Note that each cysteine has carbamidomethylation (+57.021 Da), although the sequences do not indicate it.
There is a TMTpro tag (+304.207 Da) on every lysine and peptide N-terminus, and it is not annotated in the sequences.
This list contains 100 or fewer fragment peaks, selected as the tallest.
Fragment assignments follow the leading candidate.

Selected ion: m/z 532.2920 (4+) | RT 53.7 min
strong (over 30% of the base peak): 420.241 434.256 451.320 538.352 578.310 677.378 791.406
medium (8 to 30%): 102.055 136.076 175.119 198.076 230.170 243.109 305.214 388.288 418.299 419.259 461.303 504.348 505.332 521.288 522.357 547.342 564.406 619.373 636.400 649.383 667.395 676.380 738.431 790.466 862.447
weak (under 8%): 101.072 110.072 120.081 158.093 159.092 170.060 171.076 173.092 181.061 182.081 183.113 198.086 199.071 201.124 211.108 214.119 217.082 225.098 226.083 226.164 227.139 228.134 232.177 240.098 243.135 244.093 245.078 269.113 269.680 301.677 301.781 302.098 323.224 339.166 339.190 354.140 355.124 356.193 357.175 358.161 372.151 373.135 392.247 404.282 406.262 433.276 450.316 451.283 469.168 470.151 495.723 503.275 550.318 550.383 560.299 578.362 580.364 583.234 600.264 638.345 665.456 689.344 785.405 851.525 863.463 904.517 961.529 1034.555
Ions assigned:
  451.320 y1 +K
  226.164 y1^2
  538.352 y2 +S
  269.680 y2^2
  667.395 y3 +E
  738.431 y4 +A
  434.256 b1 +E
  521.288 b2 +S
  578.310 b3 +G
  677.378 b4 +V
  790.466 b5 +I
  649.383 y3-H2O
  503.275 b2-H2O
  560.299 b3-H2O
  406.262 a1
  550.318 a3
  199.071 int(ES-H2O)
  217.082 int(ES)
  226.083 int(NE-H2O)
  228.134 int(IN)
  243.109 int(QN)
  244.093 int(NE)
  339.166 int(INE-H2O)
  354.140 int(NEQ-H2O)
  356.193 int(QNL)
  357.175 int(INE)
  372.151 int(NEQ)
  101.072 Q immonium
  102.055 E immonium
  305.214 whole tag
Putative peptide: ESGVINEQNLAESK (prob. 0.55) / ESGVINEQNIAESK (prob. 0.35)
These differ only by I and L, which have the same mass.

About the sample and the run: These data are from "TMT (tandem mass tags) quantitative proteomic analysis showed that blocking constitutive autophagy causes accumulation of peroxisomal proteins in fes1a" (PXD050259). organism=Arabidopsis thaliana. Sample conditions: material: seedlings; medium: MS solid medium. The proteins underwent trypsin digestion. Spectra were recorded on Q Exactive HF using HCD fragmentation.